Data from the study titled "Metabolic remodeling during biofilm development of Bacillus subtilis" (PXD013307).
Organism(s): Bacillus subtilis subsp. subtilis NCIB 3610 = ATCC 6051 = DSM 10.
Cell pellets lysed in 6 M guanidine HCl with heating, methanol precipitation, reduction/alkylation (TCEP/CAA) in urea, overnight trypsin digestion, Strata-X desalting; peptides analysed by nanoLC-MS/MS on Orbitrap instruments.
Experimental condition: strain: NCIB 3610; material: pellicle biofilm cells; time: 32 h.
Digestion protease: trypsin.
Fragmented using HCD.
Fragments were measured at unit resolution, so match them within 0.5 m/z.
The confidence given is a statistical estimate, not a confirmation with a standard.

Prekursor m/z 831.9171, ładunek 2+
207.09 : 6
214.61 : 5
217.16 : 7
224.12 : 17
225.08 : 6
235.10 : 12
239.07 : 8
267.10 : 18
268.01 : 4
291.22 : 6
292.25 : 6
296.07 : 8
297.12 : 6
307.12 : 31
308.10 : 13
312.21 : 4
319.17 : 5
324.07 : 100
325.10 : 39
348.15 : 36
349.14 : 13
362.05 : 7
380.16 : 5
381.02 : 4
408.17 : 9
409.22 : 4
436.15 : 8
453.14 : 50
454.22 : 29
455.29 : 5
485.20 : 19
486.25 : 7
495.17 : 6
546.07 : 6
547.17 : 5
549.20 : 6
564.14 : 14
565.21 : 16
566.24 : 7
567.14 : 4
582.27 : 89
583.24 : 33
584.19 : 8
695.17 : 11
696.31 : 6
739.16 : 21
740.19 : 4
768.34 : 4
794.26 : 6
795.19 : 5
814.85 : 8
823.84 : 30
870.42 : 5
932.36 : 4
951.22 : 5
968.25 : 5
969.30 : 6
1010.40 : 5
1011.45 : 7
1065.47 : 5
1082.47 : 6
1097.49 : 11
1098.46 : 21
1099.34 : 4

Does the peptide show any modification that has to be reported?
No.

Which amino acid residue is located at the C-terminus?
Lysine, written K.

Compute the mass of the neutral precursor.
Neutral mass = 2 × (m/z − 1.00728) = 1661.820 Da.

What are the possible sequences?
WHELSTDVLPHGGSK
Confidence in the match: almost certain

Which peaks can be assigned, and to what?
y3+	291.22
y4+	348.15
y5+	485.20
y6+	582.27
y10+	1010.40
y11+	1097.49
y14++	739.16
b2+	324.07
b3+	453.14
b4+	566.24
y2-NH3+	217.16
y6-NH3+	565.21
b3-NH3+	436.15
a2+	296.07
prec-NH3++	823.84
y5+ M+1	486.25
y6+ M+1	583.24

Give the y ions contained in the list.
y3, y4, y5, y6, y10, y11 and y14.

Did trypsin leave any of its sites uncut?
There are none.

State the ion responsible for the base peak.
It is b2+ at m/z 324.07: the first 2 residues (WH), charge 1+.

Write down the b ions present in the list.
b2, b3 and b4.